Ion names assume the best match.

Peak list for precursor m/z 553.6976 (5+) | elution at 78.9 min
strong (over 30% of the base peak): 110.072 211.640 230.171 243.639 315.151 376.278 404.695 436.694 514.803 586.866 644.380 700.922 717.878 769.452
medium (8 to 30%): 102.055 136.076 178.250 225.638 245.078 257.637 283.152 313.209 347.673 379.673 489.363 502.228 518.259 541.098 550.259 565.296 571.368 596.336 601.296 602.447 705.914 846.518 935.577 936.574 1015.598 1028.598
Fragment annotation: y1 +K[+229.1629] at 376.28, y2 +I at 489.36, y3 +L at 602.45, y5 +DE at 846.52, y8++ +GLR at 586.87, y9++ +D at 644.38, y10++ +I at 700.92, y11++ +H at 769.45, b2++ +[+229.1629]-M[+15.9949]H at 257.64, b3++ +D at 315.15, b4++ +E at 379.67, b5++ +N at 436.69, b7++ +LN at 550.26, b3-CH4SO at 565.30, a3 at 601.30, DE internal at 245.08, imm E at 102.06, imm H at 110.07, cleaved tag at 230.17
Call: [+229.1629]-M[+15.9949]HDENLNQHIDGLRDELIK[+229.1629] (99%)
PTMs: a TMT 6/10/11-plex tag on the N-terminus, oxidation on M1 and a TMT 6/10/11-plex tag on K19
Theoretical neutral mass: 2763.4380 Da
Precursor mass error: +4.9 ppm
Share of listed intensity explained: 60%
Bond coverage: 13 of 18
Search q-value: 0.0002
From protein: Dipeptidase (Dhaf_2770, B8FX75)
Protein positions: 1-19
Stretches of unproven order: M1-H2, L6-N7, G12-R14, D15-E16

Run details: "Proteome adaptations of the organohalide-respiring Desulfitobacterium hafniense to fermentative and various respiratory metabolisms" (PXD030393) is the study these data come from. The sample under study is from Desulfitobacterium hafniense DCB-2. The sample: strain: DCB-2; material: cells; extract: OFF-Gel peptide fraction; fraction: 02. Protease used: trypsin. Recorded with HCD fragmentation (instrument: Orbitrap Fusion Lumos).